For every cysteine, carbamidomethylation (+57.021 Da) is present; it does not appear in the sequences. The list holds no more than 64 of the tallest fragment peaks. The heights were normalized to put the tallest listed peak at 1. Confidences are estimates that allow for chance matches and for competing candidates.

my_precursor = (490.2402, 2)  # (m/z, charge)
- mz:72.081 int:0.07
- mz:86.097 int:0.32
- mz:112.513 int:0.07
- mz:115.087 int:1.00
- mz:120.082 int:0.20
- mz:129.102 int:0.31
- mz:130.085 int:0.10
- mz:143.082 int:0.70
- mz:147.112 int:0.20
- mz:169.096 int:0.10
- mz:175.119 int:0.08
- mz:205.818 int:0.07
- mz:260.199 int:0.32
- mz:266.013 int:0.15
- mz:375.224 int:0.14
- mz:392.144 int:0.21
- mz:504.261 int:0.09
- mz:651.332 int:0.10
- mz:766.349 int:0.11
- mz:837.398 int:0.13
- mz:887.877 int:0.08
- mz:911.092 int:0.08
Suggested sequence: AAADFEDLK, 0.99
PTMs: none; Molecular formula: C43H66N10O16; Calculated monoisotopic mass: 978.4658 Da; Explained intensity: 85%; Cleavages seen: 7 of 8; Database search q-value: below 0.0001; Source protein: Cof family protein (SPD_1794, A0A0H2ZP04); Location: 180-188; Species: Streptococcus pneumoniae; Measured neutral mass: 978.466 Da; Residues whose order the peaks leave open: none
Matched peaks: [(86.097, "immonium L/I"), (115.087, "a2"), (120.082, "immonium F"), (129.102, "y1-H2O"), (130.085, "y1-NH3"), (143.082, "b2"), (147.112, "y1"), (260.199, "y2"), (375.224, "y3"), (392.144, "int DFE"), (504.261, "y4"), (651.332, "y5"), (766.349, "y6"), (837.398, "y7")]

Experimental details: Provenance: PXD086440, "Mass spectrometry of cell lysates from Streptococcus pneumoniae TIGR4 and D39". Organisms in this study: Streptococcus pneumoniae TIGR4 and Streptococcus pneumoniae D39. Conditions of this sample: strain: TIGR4; genotype: wild type; material: cell lysate; extract: size-exclusion fractions 4-5, >10 kDa, SDS-PAGE band. Digestion of the proteins employed trypsin. Data were collected on Q Exactive HF.